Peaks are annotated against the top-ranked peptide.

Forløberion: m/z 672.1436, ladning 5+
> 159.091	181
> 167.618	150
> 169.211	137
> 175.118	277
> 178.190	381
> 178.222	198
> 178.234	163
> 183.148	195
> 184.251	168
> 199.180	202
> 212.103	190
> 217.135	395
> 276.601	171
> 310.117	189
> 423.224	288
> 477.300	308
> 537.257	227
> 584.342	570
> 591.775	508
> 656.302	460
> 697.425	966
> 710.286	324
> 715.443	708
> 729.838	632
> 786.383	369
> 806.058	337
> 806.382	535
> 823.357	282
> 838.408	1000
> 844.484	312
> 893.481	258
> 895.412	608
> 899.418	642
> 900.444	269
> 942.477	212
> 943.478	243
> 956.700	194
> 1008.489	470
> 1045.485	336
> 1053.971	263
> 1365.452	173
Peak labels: 175.118 is y1+ +R, 591.775 is y9++, 656.302 is y10++ +E, 729.838 is y11++ +F, 786.383 is y12++ +I, 899.418 is y14++ +PE, 1053.971 is y17++ +HGD, 806.058 is y20+++ +PVL, 838.408 is y21+++ +P, 584.342 is b6+, 697.425 is b7+ +I, 844.484 is b8+ +F, 893.481 is b17++, 310.117 is internal HGD
Candidate: KGDLVAIFPPVLHGDPEIFEAPEEFRYDR (good, 90%)
Modified residues: none; Mass error: -1.8 ppm; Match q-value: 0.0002; Source protein: Cytochrome P450 7B1 (CYP7B1, O75881); Protein positions: 389-417; Organism: Homo sapiens; Precursor neutral mass: 3355.682 Da; Order taken from the database: K1-A6, P10-L12, H13-D15, P16-E17, A21-D28

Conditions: Origin (species): Homo sapiens. Conditions of this sample: material: retinal pigment epithelium, organelle-enriched fraction; clinical group: no AMD (Minnesota Grading System stage 1). The protein sample was treated with trypsin for digestion. Analysis was carried out on Orbitrap Fusion Lumos.